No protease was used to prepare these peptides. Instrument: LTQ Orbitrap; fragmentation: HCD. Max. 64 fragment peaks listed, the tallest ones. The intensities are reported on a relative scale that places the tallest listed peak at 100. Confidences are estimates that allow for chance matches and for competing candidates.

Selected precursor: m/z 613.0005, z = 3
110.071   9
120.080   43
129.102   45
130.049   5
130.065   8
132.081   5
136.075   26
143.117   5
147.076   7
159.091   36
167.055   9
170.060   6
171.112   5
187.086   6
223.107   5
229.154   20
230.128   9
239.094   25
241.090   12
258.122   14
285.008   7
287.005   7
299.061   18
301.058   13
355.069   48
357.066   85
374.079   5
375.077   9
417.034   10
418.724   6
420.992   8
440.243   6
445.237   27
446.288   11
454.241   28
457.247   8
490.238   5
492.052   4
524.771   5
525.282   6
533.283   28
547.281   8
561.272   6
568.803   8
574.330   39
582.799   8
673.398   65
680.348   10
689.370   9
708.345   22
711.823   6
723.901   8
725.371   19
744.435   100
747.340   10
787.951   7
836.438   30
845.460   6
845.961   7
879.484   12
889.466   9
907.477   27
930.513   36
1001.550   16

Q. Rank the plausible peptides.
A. FGERAFKAWAVARLSQ
Probability correct: 99%

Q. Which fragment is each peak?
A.
immonium F: 120.080
y1-NH3: 130.049
int. AV-CO: 143.117
y1: 147.076
immonium W: 159.091
int. AV: 171.112
b2-H2O: 187.086
int. AW-CO: 230.128
int. AW: 258.122
b7^2+: 418.724
b8-H2O^2+: 445.237
b8^2+: 454.241
y8-NH3^2+: 457.247
b4: 490.238
a5: 533.283
b9^2+: 547.281
b5: 561.272
y5: 574.330
b10^2+: 582.799
y6: 673.398
a6: 680.348
b6: 708.345
y7: 744.435
b7: 836.438
y15^2+: 845.460
b15^2+: 845.961
a8: 879.484
b8-H2O: 889.466
b8: 907.477
y8: 930.513
y9: 1001.550

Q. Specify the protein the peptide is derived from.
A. Albumin (ALB, P02768), residues 230 to 245.

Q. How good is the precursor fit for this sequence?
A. Using the theoretical m/z of 613.0004, one obtains an error of +0.1 ppm.

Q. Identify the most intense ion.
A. m/z 744.435 corresponds to y7, i.e. the last 7 residues (AVARLSQ), charge 1+.